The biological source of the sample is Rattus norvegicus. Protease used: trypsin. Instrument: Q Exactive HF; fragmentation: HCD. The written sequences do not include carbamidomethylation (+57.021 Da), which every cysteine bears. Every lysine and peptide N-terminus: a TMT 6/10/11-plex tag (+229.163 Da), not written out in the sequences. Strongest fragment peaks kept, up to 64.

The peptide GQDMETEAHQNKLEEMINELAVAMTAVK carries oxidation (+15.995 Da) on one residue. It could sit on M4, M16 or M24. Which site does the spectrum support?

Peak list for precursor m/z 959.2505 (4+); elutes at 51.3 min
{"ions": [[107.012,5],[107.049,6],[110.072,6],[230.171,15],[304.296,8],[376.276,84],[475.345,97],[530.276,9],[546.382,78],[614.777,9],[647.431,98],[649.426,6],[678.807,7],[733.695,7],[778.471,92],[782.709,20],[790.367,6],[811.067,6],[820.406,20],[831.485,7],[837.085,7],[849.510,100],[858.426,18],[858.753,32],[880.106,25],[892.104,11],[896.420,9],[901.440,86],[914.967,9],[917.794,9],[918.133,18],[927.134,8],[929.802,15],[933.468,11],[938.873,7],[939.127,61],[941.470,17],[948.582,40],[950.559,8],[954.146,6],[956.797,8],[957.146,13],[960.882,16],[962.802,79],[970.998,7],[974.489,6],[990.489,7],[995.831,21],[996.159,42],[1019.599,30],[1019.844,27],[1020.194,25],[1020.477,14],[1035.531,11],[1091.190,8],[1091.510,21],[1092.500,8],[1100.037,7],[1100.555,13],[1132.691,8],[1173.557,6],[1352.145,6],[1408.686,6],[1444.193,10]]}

The residue carrying it is M16: GQDMETEAHQNKLEEM(+15.99)INELAVAMTAVK. Ion(s) y5 at 778.471, y6 at 849.510 and b19+++ at 901.440: match for M16, no match for M24. Looking at b9++ at 614.777, b15+++ at 733.695 and b14++ at 1035.531, the match is with M16, not with M4.

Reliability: 99%
Assigned peaks:
y1 +K: 376.276
y2 +V: 475.345
y3 +A: 546.382
y4 +T: 647.431
y5 +M: 778.471
y6 +A: 849.510
y7 +V: 948.582
y8 +A: 1019.599
y9 +L: 1132.691
b3 +GQD: 530.276
b5 +ME: 790.367
b9++: 614.777
b10++ +Q: 678.807
b13++ +NKL: 970.998
b14++ +E: 1035.531
b15++ +E: 1100.037
b15+++: 733.695
b16++ +M(+15.99): 1173.557
b16+++: 782.709
b17+++ +I: 820.406
b18+++ +N: 858.426
b19+++ +E: 901.440
b20+++ +L: 939.127
b21+++ +A: 962.802
b22+++ +V: 995.831
y6-H2O: 831.485
b15-NH3++: 1091.510
imm(H): 110.072
cleaved tag: 230.171
b18+++ iso1: 858.753
b22+++ iso1: 996.159